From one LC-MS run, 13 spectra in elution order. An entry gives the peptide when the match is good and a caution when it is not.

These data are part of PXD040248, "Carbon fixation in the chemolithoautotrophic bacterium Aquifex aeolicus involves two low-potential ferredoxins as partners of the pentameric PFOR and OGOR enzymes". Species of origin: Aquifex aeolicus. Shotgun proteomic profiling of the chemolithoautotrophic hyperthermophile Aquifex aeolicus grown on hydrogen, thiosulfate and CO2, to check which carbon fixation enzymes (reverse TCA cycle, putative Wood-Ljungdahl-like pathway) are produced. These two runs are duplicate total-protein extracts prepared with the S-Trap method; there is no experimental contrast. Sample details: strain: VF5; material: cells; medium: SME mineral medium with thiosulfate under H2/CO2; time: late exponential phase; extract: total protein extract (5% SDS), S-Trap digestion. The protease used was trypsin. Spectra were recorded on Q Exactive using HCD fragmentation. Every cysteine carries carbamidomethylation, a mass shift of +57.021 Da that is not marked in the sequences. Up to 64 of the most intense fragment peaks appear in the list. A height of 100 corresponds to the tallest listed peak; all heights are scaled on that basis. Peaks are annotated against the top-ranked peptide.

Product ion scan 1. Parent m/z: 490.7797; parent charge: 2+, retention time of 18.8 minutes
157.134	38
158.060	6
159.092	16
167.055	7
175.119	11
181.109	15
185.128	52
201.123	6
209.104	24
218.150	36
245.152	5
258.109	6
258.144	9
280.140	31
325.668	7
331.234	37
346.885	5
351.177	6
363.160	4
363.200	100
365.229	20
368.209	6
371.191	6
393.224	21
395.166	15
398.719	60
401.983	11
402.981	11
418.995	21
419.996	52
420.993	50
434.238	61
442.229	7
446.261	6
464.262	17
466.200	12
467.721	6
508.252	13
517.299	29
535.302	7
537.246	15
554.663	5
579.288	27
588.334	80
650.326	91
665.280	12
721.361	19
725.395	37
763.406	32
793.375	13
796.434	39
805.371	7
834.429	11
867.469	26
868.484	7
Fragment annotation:
a2: 157.134
int. AH-CO: 181.109
b2: 185.128
y2-NH3: 201.123
int. AH: 209.104
y2: 218.150
int. AAD: 258.109
int. AAH: 280.140
b7++: 325.668
y3: 331.234
int. AAHA: 351.177
y7++: 363.200
a4: 365.229
int. AADI: 371.191
b4: 393.224
int. HAAD: 395.166
y8++: 398.719
y9++: 434.238
y4: 446.261
b5: 464.262
y5: 517.299
b6: 535.302
y6: 588.334
b7: 650.326
y7: 725.395
b8: 763.406
y8: 796.434
y9: 867.469
Peptide call: IAAHAADIAK
Reliability: 99%
Calculated mass: 979.5451 Da
Bonds covered: 8 of 9

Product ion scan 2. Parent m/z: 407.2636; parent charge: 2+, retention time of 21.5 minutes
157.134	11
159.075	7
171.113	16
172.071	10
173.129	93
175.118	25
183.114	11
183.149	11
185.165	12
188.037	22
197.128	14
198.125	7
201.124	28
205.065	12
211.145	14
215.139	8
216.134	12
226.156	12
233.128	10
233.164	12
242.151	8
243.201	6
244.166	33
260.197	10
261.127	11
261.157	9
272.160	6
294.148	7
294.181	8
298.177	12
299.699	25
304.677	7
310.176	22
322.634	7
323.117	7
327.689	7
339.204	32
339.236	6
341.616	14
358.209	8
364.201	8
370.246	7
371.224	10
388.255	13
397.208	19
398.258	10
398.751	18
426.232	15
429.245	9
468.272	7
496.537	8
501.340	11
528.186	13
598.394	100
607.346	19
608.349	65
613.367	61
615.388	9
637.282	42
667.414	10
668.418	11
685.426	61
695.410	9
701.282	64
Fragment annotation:
b2-H2O: 198.125
b2: 216.134
y2: 260.197
int. SIP: 298.177
y5++: 299.699
int. IPQ: 339.204
y3-H2O: 370.246
y3-NH3: 371.224
y3: 388.255
prec-H2O++: 398.258
prec-NH3++: 398.751
int. SIPQ: 426.232
y5: 598.394
b6: 667.414
y6: 685.426
Peptide call: KSIPQLK
Reliability: 65%
Also possible: KSPIQLK, 25%

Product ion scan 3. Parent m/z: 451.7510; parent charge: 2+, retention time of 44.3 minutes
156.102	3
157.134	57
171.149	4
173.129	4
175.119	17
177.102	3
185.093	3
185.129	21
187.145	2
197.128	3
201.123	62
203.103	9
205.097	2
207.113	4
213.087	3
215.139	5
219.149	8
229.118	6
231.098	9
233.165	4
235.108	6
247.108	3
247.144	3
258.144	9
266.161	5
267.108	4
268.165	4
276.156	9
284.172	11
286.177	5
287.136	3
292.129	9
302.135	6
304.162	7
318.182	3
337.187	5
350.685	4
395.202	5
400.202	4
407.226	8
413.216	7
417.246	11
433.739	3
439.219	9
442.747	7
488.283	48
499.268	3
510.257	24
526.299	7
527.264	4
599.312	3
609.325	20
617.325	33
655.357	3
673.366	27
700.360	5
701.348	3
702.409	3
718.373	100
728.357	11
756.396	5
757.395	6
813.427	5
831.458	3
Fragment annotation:
a2: 157.134
y1: 175.119
b2: 185.129
int. LT-CO: 187.145
int. LT-H2O: 197.128
int. TE-CO: 203.103
int. TE-H2O: 213.087
int. LT: 215.139
int. TE: 231.098
b3-H2O: 268.165
b3: 286.177
y2-NH3: 287.136
int. TEA: 302.135
y2: 304.162
y6-H2O++: 350.685
y7-H2O++: 407.226
y3: 417.246
prec-H2O++: 442.747
y4: 488.283
y5-H2O: 599.312
y5: 617.325
y6-H2O: 700.360
y6-NH3: 701.348
y6: 718.373
y7: 831.458
Peptide call: ALTEAIER
Reliability: 99%
Calculated mass: 901.4869 Da
Bonds covered: 7 of 7
Another precursor seems to contribute: SGFVAYEK, 2+, precursor 450.73. Ions: y2 276.156, b3 292.129, y3 439.219, y4 510.257, y5 609.325, y6 756.396

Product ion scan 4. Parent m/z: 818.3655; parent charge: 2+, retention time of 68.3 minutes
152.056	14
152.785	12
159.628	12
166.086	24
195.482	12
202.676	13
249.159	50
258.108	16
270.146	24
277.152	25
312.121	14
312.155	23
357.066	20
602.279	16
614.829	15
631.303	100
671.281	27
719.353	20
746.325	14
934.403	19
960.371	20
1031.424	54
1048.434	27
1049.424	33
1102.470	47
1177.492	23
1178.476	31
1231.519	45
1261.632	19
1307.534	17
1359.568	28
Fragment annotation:
a2: 249.159
b2: 277.152
y4: 602.279
y11-H2O++: 671.281
y8: 1031.424
y9: 1102.470
y10: 1231.519
y11: 1359.568
Peptide call: YLQEAANDEYYEK
Reliability: 90%
Calculated mass: 1634.7100 Da
Bonds covered: 5 of 12

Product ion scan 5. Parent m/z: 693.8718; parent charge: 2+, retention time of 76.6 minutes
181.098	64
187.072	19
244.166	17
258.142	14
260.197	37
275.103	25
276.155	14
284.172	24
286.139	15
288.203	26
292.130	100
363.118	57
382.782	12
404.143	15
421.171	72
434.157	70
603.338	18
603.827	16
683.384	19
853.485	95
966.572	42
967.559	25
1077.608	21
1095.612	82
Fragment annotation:
b2-NH3: 275.103
y2: 284.172
b2: 292.130
b3-NH3: 404.143
b3: 421.171
y11-H2O++: 603.338
y11-NH3++: 603.827
y6: 683.384
y8: 853.485
y9: 966.572
y10-H2O: 1077.608
y10: 1095.612
Peptide call: YQELGLTNALHK
Reliability: 90%
Calculated mass: 1385.7303 Da
Bonds covered: 5 of 11

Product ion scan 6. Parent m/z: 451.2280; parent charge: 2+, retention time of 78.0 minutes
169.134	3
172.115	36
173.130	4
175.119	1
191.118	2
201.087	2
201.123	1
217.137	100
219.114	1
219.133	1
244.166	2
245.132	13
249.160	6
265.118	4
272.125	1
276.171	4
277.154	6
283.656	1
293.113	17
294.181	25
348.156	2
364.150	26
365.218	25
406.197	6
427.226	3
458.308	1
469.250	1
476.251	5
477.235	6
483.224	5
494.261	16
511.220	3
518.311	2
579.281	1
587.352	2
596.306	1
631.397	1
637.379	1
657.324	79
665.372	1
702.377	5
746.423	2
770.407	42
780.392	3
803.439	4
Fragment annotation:
int. AF-CO: 191.118
int. EA: 201.087
a2: 217.137
int. AF: 219.114
b2: 245.132
int. YE-CO: 265.118
y2-H2O: 276.171
y2-NH3: 277.154
int. YE: 293.113
y2: 294.181
int. EAF: 348.156
int. YEA: 364.150
y3: 365.218
int. LYE: 406.197
y4-H2O: 476.251
y4-NH3: 477.235
y4: 494.261
int. YEAF: 511.220
y5: 657.324
y6: 770.407
Peptide call: MLYEAFK
Reliability: 99%
Calculated mass: 900.4415 Da
Bonds covered: 5 of 6
Another precursor seems to contribute: VGDIVMIR, 2+, precursor 451.76. Ions: y1 175.119, b3 272.125, y4 518.311, y5 631.397, y6 746.423, y7 803.439

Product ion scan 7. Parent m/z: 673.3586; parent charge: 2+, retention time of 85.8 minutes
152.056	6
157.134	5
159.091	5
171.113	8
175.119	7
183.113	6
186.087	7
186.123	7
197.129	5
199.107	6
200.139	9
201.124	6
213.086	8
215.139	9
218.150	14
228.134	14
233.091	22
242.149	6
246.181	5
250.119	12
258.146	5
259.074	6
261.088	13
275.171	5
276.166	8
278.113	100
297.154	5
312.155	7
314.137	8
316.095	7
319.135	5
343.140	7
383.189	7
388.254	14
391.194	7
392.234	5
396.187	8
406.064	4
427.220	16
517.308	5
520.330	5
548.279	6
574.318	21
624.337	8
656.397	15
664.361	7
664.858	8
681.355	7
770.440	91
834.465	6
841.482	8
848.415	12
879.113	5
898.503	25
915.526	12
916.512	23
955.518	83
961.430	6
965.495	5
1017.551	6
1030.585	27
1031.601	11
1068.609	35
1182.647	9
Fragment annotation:
int. LG: 171.113
int. GGA: 186.087
int. PV: 197.129
int. NL-CO: 200.139
int. NL: 228.134
int. LQ: 242.149
a2: 250.119
y2-NH3: 258.146
b2-NH3: 261.088
y2: 275.171
b2: 278.113
int. PVGE: 383.189
y3: 388.254
b3: 391.194
y5: 574.318
int. PVGELQ: 624.337
prec-H2O++: 664.361
prec-H2O++ iso1: 664.858
y7: 770.440
y8: 841.482
y9: 898.503
y10: 955.518
y11: 1068.609
y12: 1182.647
Peptide call: YNLGGAPVGELQK
Reliability: 99%
Calculated mass: 1344.7038 Da
Bonds covered: 9 of 12

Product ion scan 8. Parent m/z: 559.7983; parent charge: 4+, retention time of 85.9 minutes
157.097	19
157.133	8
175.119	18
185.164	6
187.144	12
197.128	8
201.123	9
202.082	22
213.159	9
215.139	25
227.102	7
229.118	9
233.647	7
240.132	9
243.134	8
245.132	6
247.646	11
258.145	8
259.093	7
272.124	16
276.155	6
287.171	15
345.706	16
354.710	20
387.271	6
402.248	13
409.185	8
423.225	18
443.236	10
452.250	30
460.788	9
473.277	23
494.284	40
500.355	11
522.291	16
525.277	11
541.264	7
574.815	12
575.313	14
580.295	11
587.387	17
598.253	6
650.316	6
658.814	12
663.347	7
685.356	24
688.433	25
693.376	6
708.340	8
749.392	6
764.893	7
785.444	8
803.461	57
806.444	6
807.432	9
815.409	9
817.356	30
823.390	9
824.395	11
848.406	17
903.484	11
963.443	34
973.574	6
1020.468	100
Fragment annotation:
b4++: 247.646
y2-H2O: 259.093
b6-H2O++: 345.706
b6++: 354.710
b7-H2O++: 402.248
y7++: 409.185
b8++: 460.788
b4: 494.284
y11++: 658.814
y12++: 708.340
y13++: 764.893
y14++: 815.409
y7: 817.356
Peptide call: RLSHITIVLEEKPEGKEEE
Reliability: 90%
Calculated mass: 2235.1747 Da
Bonds covered: 6 of 18
Another precursor seems to contribute: VGDYYVFEK, 2+, precursor 560.27. Ions: b2 157.097, b3 272.124, y2 276.155, y3 423.225, y4 522.291, b5 598.253, y5 685.356, y7 963.443, y8 1020.468

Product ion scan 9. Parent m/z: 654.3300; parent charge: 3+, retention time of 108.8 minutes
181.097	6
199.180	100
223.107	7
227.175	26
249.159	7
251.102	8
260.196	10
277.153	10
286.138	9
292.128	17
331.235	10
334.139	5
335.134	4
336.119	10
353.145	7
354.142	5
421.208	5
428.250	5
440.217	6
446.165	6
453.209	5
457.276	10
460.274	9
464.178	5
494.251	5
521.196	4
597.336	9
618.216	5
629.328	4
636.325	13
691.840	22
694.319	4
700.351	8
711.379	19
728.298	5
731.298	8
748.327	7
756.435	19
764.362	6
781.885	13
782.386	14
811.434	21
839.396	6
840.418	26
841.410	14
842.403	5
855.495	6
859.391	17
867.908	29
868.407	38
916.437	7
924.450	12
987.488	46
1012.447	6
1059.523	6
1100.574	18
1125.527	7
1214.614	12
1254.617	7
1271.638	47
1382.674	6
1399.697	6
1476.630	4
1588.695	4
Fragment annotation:
a2: 199.180
b2: 227.175
y2: 260.196
int. LGD: 286.138
int. YQ: 292.128
y3: 331.235
int. GDY: 336.119
y4: 460.274
int. GDYQ: 464.178
y8++: 494.251
y5: 597.336
y11++: 636.325
y12-NH3++: 691.840
y12++: 700.351
y6: 711.379
y13++: 781.885
y13++ iso1: 782.386
y14++: 839.396
y7: 840.418
y15-NH3++: 859.391
y15++: 867.908
y15++ iso1: 868.407
y16++: 924.450
y8: 987.488
y9: 1100.574
y10: 1214.614
y11-NH3: 1254.617
y11: 1271.638
y12-NH3: 1382.674
y12: 1399.697
Peptide call: ILGDYQGNLFENHEAIK
Reliability: 99%
Calculated mass: 1959.9690 Da
Bonds covered: 15 of 16

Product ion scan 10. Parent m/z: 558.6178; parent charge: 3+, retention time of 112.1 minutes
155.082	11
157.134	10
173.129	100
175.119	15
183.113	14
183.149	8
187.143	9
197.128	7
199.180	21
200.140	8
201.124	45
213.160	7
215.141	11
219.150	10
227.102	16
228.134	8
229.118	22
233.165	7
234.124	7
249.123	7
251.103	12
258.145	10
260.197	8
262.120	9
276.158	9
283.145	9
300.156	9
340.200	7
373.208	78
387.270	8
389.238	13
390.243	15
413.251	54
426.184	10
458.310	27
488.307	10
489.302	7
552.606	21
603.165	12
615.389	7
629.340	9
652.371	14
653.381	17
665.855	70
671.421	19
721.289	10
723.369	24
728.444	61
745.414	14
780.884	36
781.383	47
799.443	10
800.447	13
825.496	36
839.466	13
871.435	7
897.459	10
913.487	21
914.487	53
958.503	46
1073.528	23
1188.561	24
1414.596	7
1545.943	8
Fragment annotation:
a2: 201.124
b2: 229.118
y2-H2O: 258.145
y2: 276.158
y3: 373.208
prec-H2O+++: 552.606
y11++: 665.855
y12++: 723.369
y13++: 780.884
y13++ iso1: 781.383
Peptide call: LDDPSRLELFDPEK
Reliability: 90%
Calculated mass: 1672.8308 Da
Bonds covered: 5 of 13

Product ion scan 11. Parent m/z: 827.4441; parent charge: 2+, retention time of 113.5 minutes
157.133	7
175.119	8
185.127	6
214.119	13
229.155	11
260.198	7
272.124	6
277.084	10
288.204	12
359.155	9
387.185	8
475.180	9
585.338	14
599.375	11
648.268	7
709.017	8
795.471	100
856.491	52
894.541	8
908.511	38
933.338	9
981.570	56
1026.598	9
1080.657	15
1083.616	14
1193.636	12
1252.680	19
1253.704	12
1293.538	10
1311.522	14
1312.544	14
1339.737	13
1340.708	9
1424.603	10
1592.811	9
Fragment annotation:
y1: 175.119
b2: 214.119
int. GDV: 272.124
y2: 288.204
int. SGDV: 359.155
y5: 585.338
y7: 795.471
y8: 894.541
y9: 981.570
y10: 1080.657
y12: 1252.680
y13: 1339.737
Peptide call: VNTSGDVSVPLPAELR
Reliability: 99%
Calculated mass: 1652.8733 Da
Bonds covered: 10 of 15

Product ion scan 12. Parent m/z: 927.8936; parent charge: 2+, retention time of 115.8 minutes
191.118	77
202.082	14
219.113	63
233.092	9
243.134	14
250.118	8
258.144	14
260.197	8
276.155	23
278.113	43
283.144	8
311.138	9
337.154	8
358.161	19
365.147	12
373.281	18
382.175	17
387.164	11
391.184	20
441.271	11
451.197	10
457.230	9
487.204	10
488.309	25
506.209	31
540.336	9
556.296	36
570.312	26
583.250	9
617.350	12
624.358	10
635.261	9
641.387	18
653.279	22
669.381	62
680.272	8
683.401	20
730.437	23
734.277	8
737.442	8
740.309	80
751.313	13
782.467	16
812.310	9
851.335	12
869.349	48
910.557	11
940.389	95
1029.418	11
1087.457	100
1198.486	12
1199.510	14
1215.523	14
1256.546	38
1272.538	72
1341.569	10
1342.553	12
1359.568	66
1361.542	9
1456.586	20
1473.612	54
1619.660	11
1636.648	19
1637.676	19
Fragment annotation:
a2: 191.118
int. NS: 202.082
b2: 219.113
int. YN-CO: 250.118
y2-H2O: 258.144
y2: 276.155
int. YN: 278.113
int. FY-CO: 283.144
int. FY: 311.138
int. YNS: 365.147
b3: 382.175
int. NSGQ: 387.164
y3: 391.184
y4: 506.209
b5: 583.250
y5-H2O: 635.261
y5: 653.279
y6: 740.309
y7-H2O: 851.335
y7: 869.349
y8: 940.389
y9: 1087.457
y10-NH3: 1198.486
y10: 1215.523
y11: 1272.538
y12-H2O: 1341.569
y12-NH3: 1342.553
y12: 1359.568
y13-NH3: 1456.586
y13: 1473.612
y14-NH3: 1619.660
Peptide call: AFYNSGQFAESFDDEK
Reliability: 99%
Calculated mass: 1853.7744 Da
Bonds covered: 13 of 15

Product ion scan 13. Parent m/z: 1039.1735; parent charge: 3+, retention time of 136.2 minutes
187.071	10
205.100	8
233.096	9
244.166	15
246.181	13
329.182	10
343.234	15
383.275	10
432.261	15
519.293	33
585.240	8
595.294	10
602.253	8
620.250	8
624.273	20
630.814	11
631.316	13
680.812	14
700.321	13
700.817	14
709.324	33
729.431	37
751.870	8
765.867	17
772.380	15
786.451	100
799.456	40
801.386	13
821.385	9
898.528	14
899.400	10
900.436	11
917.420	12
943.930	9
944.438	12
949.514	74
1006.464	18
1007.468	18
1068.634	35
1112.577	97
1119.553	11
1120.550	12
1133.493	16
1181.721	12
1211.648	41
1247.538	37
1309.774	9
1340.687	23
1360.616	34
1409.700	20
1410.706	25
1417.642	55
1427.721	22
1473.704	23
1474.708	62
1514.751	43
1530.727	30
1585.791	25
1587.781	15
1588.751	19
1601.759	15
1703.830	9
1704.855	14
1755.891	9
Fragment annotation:
a2: 205.100
b2: 233.096
y2: 246.181
int. GIAS: 329.182
y3: 432.261
y4: 519.293
b5: 620.250
b11++: 624.273
b12++: 680.812
b13-H2O++: 700.321
b13-NH3++: 700.817
b13++: 709.324
y6: 729.431
b14++: 765.867
y7: 786.451
b15++: 801.386
b8-H2O: 899.400
b8: 917.420
b18-H2O++: 943.930
b18-H2O++ iso1: 944.438
y8: 949.514
y9: 1112.577
b10: 1133.493
y10: 1211.648
b11: 1247.538
y11: 1340.687
b12: 1360.616
y12-H2O: 1409.700
y12-NH3: 1410.706
b13: 1417.642
y12: 1427.721
y13: 1514.751
b14: 1530.727
y14: 1585.791
b15: 1601.759
y16: 1755.891
Peptide call: TMYSHPSLSENIGIASSEVYYGPISWVK
Reliability: 99%
Calculated mass: 3114.5008 Da
Bonds covered: 19 of 27